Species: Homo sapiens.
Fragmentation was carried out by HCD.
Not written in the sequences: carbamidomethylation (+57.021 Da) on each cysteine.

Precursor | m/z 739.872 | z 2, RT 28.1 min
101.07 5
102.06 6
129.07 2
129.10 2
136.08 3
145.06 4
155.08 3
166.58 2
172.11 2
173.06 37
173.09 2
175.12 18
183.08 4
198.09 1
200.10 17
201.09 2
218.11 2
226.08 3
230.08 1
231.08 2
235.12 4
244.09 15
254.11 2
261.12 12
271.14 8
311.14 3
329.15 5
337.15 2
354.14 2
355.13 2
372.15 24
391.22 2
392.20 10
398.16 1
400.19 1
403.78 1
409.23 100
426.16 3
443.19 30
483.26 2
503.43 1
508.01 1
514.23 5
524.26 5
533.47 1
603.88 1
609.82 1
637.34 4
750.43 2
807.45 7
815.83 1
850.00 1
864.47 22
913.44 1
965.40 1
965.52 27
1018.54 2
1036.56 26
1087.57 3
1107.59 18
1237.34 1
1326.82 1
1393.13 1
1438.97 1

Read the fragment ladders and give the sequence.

Since the precursor at m/z 739.872 has charge 2+, its neutral mass is 1477.729 Da.

Reading the y ions from the C-terminus, with water plus a proton (19.018) as the start:
y1 175.12: +156.10 = R
y3 409.23: +234.11 = a mass that would fit A + Y, or F + S, or H + P
y4 524.26: +115.03 = D
y5 637.34: +113.08 = L/I
y6 750.43: +113.09 = L/I
y7 807.45: +57.02 = G
y8 864.47: +57.02 = G
y9 965.52: +101.05 = T
y10 1036.56: +71.04 = A
y11 1107.59: +71.03 = A
Remainder from the last y ion to MH+: 371.15 = a gap of unknown composition

b ladder (N-terminus first), start = proton (1.007):
b 173.06: +172.05 = a mass that would fit D + G
b 244.09: +71.03 = A
b 372.15: +128.06 = Q
b 443.19: +71.04 = A
b 514.23: +71.04 = A

That gives {172.05}AQAATGGLLD{234.11}R; these steps do not settle the rest. Mass does not tell L from I, so L stands for either.

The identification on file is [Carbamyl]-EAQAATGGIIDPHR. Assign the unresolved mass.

[Carbamyl]-E weighs 172.048, for the gap of 172.05.
PH weighs 234.112, for the gap of 234.11.
The peptide's calculated mass is 1477.727 Da.

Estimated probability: 99%
Peak annotations: 175.12 -> y1 +R, 409.23 -> y3 +PH, 524.26 -> y4 +D, 637.34 -> y5 +I, 750.43 -> y6 +I, 807.45 -> y7 +G, 864.47 -> y8 +G, 965.52 -> y9 +T, 483.26 -> y9^2, 1036.56 -> y10 +A, 1107.59 -> y11 +A, 173.06 -> b1 +[Carbamyl]-E, 244.09 -> b2 +A, 372.15 -> b3 +Q, 443.19 -> b4 +A, 514.23 -> b5 +A, 391.22 -> y3-18, 392.20 -> y3-17, 1018.54 -> y10-18, 226.08 -> b2-18, 354.14 -> b3-18, 355.13 -> b3-17, 426.16 -> b4-17, 145.06 -> a1, 155.08 -> internal AT-18, 172.11 -> internal AQ-28, 173.09 -> internal AT, 200.10 -> internal AQ, 235.12 -> internal PH, 271.14 -> internal AQA, 101.07 -> immonium Q, 102.06 -> immonium E